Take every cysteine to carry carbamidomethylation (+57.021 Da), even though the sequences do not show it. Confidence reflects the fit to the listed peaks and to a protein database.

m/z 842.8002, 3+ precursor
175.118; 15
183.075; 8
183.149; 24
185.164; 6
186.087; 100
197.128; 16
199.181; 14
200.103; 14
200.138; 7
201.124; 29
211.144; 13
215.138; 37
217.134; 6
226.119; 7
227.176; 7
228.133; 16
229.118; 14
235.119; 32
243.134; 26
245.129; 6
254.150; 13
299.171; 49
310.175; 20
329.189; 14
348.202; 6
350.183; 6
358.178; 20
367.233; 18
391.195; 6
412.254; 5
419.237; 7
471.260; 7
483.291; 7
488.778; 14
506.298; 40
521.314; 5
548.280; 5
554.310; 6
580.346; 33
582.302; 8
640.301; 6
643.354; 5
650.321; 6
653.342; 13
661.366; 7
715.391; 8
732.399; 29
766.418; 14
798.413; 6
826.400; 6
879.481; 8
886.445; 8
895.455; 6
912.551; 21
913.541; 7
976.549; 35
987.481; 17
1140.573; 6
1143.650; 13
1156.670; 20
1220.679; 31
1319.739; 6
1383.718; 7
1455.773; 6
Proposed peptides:
#1 ANLIEIAPHLAYPFPIM[Oxidation]LPVYK (90%)
Modified residues: oxidation on M17; Elemental formula: C123H188N26O29S; Precursor error: +1.2 ppm; Intensity explained: 43%; Residues the ladder does not order: A1-N2, E5-A11, P13-F14, P15-I16, M17-L18, P19-V20, Y21-K22
Fragment assignments: 186.09 b2, 299.17 b3, 310.18 y2, 348.20 int PHL, 358.18 int PIM[Oxidation], 412.25 b4, 419.24 int IAPH, 471.26 b9-H2O++, 488.78 y8++, 506.30 y4, 582.30 int PHLAY, 766.42 y6, 912.55 y8-CH4SO, 976.55 y8, 1143.65 b11, 1156.67 y10-CH4SO, 1220.68 y10, 1319.74 y11-CH4SO, 1383.72 y11

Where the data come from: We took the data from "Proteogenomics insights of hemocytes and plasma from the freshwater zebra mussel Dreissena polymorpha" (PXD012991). Sampled organism(s): Dreissena polymorpha. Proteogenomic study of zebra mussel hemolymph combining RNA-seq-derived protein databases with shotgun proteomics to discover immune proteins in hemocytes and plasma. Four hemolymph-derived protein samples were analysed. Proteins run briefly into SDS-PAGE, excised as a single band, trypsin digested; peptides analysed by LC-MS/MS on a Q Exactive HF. The digest was prepared with trypsin.